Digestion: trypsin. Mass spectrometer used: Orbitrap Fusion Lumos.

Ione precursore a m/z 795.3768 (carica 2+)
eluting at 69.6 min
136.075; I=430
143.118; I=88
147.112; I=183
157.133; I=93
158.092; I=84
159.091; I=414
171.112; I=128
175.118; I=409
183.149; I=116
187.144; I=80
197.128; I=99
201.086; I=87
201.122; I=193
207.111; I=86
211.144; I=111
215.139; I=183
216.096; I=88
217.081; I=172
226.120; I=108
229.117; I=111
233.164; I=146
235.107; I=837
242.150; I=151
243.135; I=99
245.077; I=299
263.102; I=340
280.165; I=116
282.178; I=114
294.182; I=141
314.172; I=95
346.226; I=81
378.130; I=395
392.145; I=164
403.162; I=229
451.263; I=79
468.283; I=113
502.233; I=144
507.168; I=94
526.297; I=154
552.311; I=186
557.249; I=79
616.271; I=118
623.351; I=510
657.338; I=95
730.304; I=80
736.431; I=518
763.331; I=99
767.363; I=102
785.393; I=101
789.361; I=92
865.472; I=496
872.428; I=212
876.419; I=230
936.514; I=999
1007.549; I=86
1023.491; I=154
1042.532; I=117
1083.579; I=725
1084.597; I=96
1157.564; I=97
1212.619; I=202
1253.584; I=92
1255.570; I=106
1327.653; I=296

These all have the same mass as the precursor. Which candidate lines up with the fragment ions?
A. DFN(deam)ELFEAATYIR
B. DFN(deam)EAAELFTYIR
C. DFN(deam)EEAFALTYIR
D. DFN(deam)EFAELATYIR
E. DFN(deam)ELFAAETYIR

D
Ion matches (b and y): 10 for A, 9 for B, 10 for C, 13 for D and 9 for E.

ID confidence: 99%
Fragment ions: y1+ +R at 175.118, y3+ +YI at 451.263, y4+ +T at 552.311, y5+ +A at 623.351, y6+ +L at 736.431, y7+ +E at 865.472, y8+ +A at 936.514, y9+ +F at 1083.579, y10+ +E at 1212.619, y11+ +N(deam) at 1327.653, b2+ +DF at 263.102, b3+ +N(deam) at 378.130, b4+ +E at 507.168, y1-NH3+ at 158.092, a2+ at 235.107, AE internal at 201.086, N(deam)E-CO internal at 217.081, N(deam)E internal at 245.077, AEL internal at 314.172, FN(deam)E internal at 392.145, imm Y at 136.075